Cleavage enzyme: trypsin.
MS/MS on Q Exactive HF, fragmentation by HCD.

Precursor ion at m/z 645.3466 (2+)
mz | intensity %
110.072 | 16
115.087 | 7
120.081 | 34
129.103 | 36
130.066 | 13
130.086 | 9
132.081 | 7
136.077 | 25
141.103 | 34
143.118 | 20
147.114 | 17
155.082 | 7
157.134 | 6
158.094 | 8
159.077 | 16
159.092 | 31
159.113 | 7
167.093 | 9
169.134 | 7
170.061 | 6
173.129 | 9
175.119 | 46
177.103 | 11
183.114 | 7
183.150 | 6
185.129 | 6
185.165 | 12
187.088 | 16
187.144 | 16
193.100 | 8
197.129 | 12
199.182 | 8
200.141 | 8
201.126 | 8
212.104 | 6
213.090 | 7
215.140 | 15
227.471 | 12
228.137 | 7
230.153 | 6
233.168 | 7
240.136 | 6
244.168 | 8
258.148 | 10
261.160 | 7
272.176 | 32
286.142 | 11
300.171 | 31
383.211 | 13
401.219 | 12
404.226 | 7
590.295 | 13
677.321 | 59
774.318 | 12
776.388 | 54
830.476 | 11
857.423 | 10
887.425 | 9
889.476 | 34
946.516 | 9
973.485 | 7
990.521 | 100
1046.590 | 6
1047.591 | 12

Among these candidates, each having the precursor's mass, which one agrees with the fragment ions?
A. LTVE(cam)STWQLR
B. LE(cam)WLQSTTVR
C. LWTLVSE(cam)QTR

Result: C, LWTLVSE(cam)QTR. b and y ion matches: 2 for A, 2 for B and 9 for C.

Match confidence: very likely, 90%
Fragment ions:
- y1-NH3, 158.09
- imm(W), 159.09
- y1, 175.12
- int(TL-CO), 187.14
- int(TL-H2O), 197.13
- int(TL), 215.14
- a2, 272.18
- b2, 300.17
- b3-H2O, 383.21
- b3, 401.22
- y3, 404.23
- y4, 590.30
- y5, 677.32
- y6, 776.39
- y7, 889.48
- y8, 990.52